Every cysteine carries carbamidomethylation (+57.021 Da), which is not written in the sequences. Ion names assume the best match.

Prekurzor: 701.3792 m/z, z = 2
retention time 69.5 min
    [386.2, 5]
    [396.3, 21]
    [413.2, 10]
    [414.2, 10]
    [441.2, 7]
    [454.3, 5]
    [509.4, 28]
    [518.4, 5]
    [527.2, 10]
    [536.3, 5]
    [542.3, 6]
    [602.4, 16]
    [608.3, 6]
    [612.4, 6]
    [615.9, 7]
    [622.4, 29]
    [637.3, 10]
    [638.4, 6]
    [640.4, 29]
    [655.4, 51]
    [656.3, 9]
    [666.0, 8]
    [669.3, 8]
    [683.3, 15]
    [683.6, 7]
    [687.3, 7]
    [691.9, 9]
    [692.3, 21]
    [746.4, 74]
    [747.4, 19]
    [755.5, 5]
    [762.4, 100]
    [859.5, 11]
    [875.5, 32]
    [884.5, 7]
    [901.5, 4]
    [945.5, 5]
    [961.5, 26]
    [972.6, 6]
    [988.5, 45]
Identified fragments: {"536.3": "y5", "762.4": "y7", "875.5": "y8", "988.5": "y9", "608.3": "y12²⁺", "414.2": "b5", "527.2": "b6", "640.4": "b7", "518.4": "y5-H2O", "542.3": "y10-H2O²⁺", "396.3": "b5-H2O", "509.4": "b6-H2O", "622.4": "b7-H2O", "386.2": "a5", "612.4": "a7", "692.3": "prec-H2O²⁺"}
Interpretation: SVGGILLPESSQSK
Assignment confidence: 90%
Molecular formula: C60H104N16O22
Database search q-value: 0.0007
Source protein: 10 kDa chaperonin (AB1Y20_008404, A0AB34IQD4)
Residues: 24-37
Protein's organism: Prymnesium parvum
Neutral mass: 1400.744 Da
Residues the ladder does not order: S1-V2, G3-I5, P8-E9, S10-K14

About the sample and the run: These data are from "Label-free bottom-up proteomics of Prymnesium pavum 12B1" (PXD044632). Organism(s): Prymnesium parvum. Conditions of this sample: strain: 12B1; material: lyophilized cell pellet; extract: tryptic peptides (urea/SDS lysate). Digested with trypsin. Fragmentation was carried out by CID, with Orbitrap Fusion as the instrument. Fragment masses are of low resolution, good to about 0.5 m/z.